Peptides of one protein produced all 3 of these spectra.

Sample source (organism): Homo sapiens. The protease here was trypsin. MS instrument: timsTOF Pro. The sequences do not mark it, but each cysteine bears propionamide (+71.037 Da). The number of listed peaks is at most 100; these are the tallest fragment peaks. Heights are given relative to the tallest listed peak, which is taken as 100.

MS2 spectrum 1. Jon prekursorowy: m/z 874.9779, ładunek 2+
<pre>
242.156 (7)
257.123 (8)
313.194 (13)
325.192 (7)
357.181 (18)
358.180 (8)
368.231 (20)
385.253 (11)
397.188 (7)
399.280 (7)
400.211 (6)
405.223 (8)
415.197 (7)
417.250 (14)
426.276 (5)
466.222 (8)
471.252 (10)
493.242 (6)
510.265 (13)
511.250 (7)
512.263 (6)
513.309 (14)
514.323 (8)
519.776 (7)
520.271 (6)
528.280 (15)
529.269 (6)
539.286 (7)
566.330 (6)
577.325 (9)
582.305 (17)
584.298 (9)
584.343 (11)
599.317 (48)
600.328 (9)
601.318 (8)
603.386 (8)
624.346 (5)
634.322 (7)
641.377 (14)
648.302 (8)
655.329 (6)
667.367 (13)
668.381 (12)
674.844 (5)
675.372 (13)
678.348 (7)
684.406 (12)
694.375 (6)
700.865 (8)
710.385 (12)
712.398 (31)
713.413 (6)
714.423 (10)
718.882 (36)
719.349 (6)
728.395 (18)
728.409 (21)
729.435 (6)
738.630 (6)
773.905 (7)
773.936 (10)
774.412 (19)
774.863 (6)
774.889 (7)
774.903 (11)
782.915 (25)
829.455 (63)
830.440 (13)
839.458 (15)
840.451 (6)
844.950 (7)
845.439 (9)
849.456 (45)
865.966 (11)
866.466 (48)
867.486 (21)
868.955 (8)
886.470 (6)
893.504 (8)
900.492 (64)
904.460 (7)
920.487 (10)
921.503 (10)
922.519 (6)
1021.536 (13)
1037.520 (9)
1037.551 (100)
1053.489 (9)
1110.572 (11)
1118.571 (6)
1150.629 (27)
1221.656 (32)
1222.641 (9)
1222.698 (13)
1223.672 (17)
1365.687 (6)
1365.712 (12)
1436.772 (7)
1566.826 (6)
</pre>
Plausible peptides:
1. ALQSQALHATSQQPLR (99%)
Ions assigned:
m/z 1037.551: y9
m/z 900.492: y8
m/z 829.455: y7
m/z 599.317: b6
m/z 866.466: precursor-NH3++
m/z 849.456: b8
m/z 718.882: y13++
m/z 1221.656: y11
m/z 712.398: b7
m/z 1150.629: y10
m/z 782.915: y14++
m/z 728.409: y6
m/z 368.231: y3-NH3
m/z 774.412: y14-NH3++
m/z 839.458: y15++
m/z 528.280: b5
m/z 513.309: y4
m/z 641.377: y5
m/z 830.440: y15-H2O++
m/z 1021.536: b10
m/z 675.372: y12++
m/z 510.265: b5-H2O
m/z 684.406: a7
m/z 710.385: y6-H2O
m/z 865.966: precursor-H2O++
m/z 385.253: y3
m/z 920.487: b9
m/z 257.123: int(QQ)
m/z 773.905: y14-H2O++
m/z 415.197: int(QSQA)
m/z 1436.772: y13
m/z 511.250: b5-NH3
m/z 694.375: b7-H2O
m/z 624.346: y5-NH3

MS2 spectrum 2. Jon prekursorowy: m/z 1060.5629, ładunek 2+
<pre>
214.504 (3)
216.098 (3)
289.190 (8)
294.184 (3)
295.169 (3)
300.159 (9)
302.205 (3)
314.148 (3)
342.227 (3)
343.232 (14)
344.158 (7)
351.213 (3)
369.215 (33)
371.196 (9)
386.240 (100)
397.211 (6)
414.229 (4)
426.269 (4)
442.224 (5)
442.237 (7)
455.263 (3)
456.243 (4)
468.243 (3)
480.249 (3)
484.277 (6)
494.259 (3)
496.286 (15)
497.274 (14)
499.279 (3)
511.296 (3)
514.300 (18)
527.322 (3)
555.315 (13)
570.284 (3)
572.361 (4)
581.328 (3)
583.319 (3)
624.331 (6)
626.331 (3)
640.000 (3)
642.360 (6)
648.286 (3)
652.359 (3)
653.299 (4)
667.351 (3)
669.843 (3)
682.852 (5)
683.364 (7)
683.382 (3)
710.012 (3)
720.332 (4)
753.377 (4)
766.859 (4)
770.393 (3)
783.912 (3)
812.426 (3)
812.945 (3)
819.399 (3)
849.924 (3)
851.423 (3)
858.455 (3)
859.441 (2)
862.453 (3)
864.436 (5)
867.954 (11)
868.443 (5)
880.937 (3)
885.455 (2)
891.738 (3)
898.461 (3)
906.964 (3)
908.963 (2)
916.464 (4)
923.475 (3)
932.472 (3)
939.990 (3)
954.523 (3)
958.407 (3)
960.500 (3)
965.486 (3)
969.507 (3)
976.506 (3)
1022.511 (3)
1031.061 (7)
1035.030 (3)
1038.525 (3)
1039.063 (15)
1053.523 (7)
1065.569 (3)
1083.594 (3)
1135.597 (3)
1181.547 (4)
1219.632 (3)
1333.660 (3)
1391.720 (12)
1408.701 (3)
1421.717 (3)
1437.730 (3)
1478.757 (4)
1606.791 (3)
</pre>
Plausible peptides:
1. AAVEALQSQALHATSQQPLR[Deamidated] (90%)
Ions assigned:
m/z 386.240: y3
m/z 369.215: y3-NH3
m/z 514.300: y4
m/z 496.286: y4-H2O
m/z 497.274: y4-NH3
m/z 555.315: b6
m/z 1391.720: b14
m/z 867.954: b17++
m/z 371.196: b4
m/z 289.190: y2
m/z 344.158: int(QSQ)
m/z 683.364: b7
m/z 642.360: y5
m/z 442.224: b5
m/z 916.464: b18++
m/z 1478.757: b15
m/z 753.377: b8-NH3
m/z 1219.632: b12
m/z 969.507: b10
m/z 939.990: y17++
m/z 898.461: b9
m/z 667.351: y12-NH3++
m/z 1437.730: y13
m/z 812.426: y7-H2O
m/z 1065.569: b11-NH3
m/z 216.098: int(QS)
m/z 770.393: b8
m/z 1038.525: y9
m/z 1333.660: y12-NH3
m/z 1606.791: b16
m/z 859.441: b17-NH3++

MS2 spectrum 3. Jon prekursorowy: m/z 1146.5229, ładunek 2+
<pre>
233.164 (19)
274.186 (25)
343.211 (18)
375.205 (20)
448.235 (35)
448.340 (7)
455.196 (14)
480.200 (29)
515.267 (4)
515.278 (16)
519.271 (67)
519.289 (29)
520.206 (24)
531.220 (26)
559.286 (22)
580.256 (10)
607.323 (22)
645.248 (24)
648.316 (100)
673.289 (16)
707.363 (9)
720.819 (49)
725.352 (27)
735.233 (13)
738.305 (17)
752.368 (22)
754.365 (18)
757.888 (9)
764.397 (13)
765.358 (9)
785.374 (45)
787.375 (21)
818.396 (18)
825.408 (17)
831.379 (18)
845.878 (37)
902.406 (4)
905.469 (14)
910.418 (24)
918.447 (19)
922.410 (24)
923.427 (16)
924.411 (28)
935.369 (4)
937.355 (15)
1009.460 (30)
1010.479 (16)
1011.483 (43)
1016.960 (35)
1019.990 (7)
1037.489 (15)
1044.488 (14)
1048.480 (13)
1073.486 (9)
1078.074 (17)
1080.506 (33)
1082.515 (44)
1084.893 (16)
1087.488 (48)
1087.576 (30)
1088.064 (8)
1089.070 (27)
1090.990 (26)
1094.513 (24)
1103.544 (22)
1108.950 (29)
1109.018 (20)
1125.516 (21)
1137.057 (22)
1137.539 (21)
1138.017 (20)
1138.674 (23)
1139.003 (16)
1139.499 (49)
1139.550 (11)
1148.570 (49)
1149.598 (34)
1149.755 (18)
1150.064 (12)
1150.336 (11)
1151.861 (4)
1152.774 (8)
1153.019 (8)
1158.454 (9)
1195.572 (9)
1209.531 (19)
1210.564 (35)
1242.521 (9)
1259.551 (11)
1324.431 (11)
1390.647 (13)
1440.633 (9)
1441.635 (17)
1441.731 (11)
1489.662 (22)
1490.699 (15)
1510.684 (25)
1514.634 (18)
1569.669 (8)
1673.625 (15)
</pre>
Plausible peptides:
1. LFNTTFETEEASHHEACVR (99%)
Ions assigned:
m/z 648.316: y5
m/z 519.271: y4
m/z 785.374: y6
m/z 448.235: y3
m/z 1080.506: y9
m/z 1009.460: y8
m/z 274.186: y2
m/z 559.286: b5-H2O
m/z 1489.662: b13-H2O
m/z 375.205: b3
m/z 1138.017: precursor-NH3++
m/z 1209.531: y10
m/z 233.164: a2

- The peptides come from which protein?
  Septin-8 (SEPTIN8, Q92599).

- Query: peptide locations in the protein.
  LFNTTFETEEASHHEACVR (64-82), AAVEALQSQALHATSQQPLR (403-422), ALQSQALHATSQQPLR (407-422).

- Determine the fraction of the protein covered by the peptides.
  39 of 483 residues; coverage 8%.